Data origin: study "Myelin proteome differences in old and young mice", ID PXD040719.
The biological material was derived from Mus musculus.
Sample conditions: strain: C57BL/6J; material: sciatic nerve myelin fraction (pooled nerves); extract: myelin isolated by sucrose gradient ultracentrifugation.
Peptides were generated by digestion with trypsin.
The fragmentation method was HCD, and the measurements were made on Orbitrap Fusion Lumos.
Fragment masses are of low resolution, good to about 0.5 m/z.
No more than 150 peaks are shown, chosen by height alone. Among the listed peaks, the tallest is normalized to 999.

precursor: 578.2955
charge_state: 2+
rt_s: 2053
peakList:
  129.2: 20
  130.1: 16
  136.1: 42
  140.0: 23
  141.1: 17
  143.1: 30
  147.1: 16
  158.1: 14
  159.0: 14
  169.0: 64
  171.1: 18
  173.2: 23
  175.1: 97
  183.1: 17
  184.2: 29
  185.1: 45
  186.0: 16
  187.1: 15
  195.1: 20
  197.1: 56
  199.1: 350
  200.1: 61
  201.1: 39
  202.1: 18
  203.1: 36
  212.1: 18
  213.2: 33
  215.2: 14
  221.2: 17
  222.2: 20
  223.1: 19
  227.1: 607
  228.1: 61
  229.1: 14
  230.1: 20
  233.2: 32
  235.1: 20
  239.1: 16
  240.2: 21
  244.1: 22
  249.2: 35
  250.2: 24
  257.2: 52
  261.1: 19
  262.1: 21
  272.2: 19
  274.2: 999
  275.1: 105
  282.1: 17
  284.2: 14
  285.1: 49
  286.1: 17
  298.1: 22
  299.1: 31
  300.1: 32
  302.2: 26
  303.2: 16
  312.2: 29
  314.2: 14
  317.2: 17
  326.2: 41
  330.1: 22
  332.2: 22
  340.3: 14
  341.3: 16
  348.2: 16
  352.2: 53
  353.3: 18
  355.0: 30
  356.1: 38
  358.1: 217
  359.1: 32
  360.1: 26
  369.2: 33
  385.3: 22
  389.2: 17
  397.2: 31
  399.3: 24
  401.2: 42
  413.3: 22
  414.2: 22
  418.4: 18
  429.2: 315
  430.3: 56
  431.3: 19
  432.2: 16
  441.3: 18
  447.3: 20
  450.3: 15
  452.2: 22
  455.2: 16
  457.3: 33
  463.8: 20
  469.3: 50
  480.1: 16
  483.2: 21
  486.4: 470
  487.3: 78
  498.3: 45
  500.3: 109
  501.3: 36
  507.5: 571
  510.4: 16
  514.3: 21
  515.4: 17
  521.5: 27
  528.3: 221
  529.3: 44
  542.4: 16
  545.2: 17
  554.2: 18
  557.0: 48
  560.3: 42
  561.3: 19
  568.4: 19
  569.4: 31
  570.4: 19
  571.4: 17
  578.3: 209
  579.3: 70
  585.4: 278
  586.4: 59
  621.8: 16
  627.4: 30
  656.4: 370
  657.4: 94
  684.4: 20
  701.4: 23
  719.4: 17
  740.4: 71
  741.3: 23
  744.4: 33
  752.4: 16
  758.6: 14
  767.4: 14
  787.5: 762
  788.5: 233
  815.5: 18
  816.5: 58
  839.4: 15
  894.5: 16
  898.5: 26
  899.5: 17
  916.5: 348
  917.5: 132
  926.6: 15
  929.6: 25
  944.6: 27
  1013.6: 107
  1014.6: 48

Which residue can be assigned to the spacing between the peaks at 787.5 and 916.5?
The observed gap, 129.0, agrees with the residue mass of glutamate (E), 129.0.

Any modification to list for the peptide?
Modified: yes (carbamylation on the N-terminus).

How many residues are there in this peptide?
Its length is 10 residues.

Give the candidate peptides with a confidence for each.
  [Carbamyl]-VPEMAVPDVR: very likely, 90%

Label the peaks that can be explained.
- b1, 143.1
- y1, 175.1
- b2-H2O, 222.2
- b2, 240.2
- y2-NH3, 257.2
- y2, 274.2
- b3, 369.2
- y4-NH3, 469.3
- y4, 486.4
- y4 M+1, 487.3
- b4, 500.3
- b4 M+1, 501.3
- y9^2, 507.5
- y5, 585.4
- y5 M+1, 586.4
- y6, 656.4
- y6 M+1, 657.4
- y7, 787.5
- y7 M+1, 788.5
- y8-H2O, 898.5
- y8, 916.5
- y8 M+1, 917.5
- y9, 1013.6
- y9 M+1, 1014.6

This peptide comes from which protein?
Periaxin (Prx, O55103), residues 570 to 579.